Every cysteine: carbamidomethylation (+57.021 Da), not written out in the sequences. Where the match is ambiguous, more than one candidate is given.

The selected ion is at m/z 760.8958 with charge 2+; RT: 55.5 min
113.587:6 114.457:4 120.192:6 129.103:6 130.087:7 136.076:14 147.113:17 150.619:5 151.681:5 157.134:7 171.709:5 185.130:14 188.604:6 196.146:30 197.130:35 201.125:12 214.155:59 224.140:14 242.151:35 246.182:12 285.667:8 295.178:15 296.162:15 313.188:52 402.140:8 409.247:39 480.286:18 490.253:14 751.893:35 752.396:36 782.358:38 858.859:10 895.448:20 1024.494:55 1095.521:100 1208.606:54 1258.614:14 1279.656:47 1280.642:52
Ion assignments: 147.11 is y1, 246.18 is y2, 490.25 is y4, 782.36 is y6, 895.45 is y7, 1024.49 is y8, 1095.52 is y9, 1208.61 is y10, 1279.66 is y11, 242.15 is b2, 313.19 is b3, 129.10 is y1-18, 130.09 is y1-17, 224.14 is b2-18, 295.18 is b3-18, 296.16 is b3-17, 409.25 is b4-17, 480.29 is b5-17, 214.16 is a2, 751.89 is precursor-18^2, 157.13 is internal LA-28, 185.13 is internal LA, 136.08 is Imm-Y, 752.40 is precursor-18^2 M+1
Assignment: QLALAELYEDEVK
P(correct): 99%
Elemental formula: C68H109N15O24
Calculated monoisotopic mass: 1519.7770 Da
Cleavages seen: 9 of 12
From protein: UBX domain-containing protein 2B (UBXN2B, Q14CS0)
Residues: 28-40
Taxon: Homo sapiens
Precursor neutral mass: 1519.777 Da

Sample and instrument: Sample: Homo sapiens. These are HCD spectra.